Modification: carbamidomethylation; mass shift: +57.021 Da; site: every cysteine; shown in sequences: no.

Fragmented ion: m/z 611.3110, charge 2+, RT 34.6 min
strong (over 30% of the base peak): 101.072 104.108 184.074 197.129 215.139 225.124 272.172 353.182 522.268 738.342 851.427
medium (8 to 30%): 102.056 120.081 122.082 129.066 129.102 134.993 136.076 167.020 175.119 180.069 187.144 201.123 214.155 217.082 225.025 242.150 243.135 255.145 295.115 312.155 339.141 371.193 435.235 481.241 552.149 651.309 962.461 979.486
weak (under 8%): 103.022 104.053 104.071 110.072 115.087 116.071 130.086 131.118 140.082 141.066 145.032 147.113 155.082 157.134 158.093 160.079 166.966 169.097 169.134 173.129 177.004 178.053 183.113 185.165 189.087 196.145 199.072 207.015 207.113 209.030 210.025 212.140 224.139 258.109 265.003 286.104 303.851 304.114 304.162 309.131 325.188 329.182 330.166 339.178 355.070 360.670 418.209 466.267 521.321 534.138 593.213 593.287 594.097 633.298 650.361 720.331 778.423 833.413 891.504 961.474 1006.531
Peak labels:
101.072 imm(Q)
102.056 a1+
136.076 imm(Y)
158.093 y1-NH3+
173.129 internal LS-CO
175.119 y1+
183.113 internal LS-H2O
189.087 internal SE-CO
199.072 internal SE-H2O
201.123 internal LS
214.155 internal LQ-CO
215.139 a2+
217.082 internal SE
225.124 b2-H2O+
242.150 internal LQ
243.135 b2+
255.145 y2-NH3+
272.172 y2+
286.104 internal SES-H2O
304.114 internal SES
312.155 internal LSE-H2O
329.182 internal QLS
330.166 internal LSE
353.182 b3-H2O+
360.670 y6-H2O++
371.193 b3+
418.209 y3-NH3+
435.235 y3+
466.267 b4-H2O+
481.241 y8-H2O++
522.268 y4+
633.298 y5-H2O+
651.309 y5+
720.331 y6-H2O+
738.342 y6+
833.413 y7-H2O+
851.427 y7+
961.474 y8-H2O+
962.461 y8-NH3+
979.486 y8+
Peptide call: ELQLSESYPR (0.99)
Elemental formula: C53H84N14O19
Mass error: +3.1 ppm
Matched intensity: 61%
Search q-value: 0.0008
Observed mass: 1220.607 Da
Stretches of unproven order: E1-L2

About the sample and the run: Species: Macrostomum lignano. The sample: strain: DV1. Proteins were subjected to digestion with trypsin. MS/MS on Q Exactive, fragmentation by HCD.